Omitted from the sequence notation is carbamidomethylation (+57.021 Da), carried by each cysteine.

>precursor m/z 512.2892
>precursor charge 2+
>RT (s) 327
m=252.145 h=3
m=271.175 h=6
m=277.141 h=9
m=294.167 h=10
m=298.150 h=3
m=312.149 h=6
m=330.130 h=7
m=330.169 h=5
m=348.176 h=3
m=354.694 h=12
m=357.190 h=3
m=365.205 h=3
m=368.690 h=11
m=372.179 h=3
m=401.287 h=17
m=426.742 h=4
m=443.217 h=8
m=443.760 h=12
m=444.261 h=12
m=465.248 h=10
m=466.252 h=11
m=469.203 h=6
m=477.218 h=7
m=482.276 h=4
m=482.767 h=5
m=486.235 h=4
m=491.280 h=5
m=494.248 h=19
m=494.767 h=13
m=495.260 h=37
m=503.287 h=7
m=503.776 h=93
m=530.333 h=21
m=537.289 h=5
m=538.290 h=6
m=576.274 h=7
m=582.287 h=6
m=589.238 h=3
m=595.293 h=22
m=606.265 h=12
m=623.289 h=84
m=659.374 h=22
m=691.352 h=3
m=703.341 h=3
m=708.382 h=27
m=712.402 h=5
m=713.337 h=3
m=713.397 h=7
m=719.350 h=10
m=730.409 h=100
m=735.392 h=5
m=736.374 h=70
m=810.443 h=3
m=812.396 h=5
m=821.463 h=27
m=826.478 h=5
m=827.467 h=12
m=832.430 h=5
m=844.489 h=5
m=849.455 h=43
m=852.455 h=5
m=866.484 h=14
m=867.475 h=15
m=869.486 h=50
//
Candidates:
1. HRAEEIIR, 99%
Elemental formula: C43H74N16O13 | Intensity explained: 77%
What each peak is:
271.18 → y2-NH3
277.14 → b2-NH3
294.17 → b2
312.15 → b5^2
330.13 → int AEE
348.18 → b3-NH3
357.19 → int RAE
365.21 → b3
368.69 → b6^2
372.18 → int EEI
401.29 → y3
443.22 → int AEEI
443.76 → y7^2
444.26 → y7^2 13C
466.25 → a4
477.22 → b4-NH3
494.25 → b4
503.29 → p-H2O^2
503.78 → p-NH3^2
530.33 → y4
595.29 → a5
606.27 → b5-NH3
623.29 → b5
659.37 → y5
708.38 → a6
712.40 → y6-H2O
719.35 → b6-NH3
730.41 → y6
736.37 → b6
821.46 → a7
832.43 → b7-NH3
849.46 → b7
869.49 → y7-NH3

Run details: Organism: Adineta vaga. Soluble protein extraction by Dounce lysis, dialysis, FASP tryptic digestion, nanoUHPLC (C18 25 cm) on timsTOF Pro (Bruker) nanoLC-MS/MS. Digest: trypsin. MS instrument: timsTOF Pro.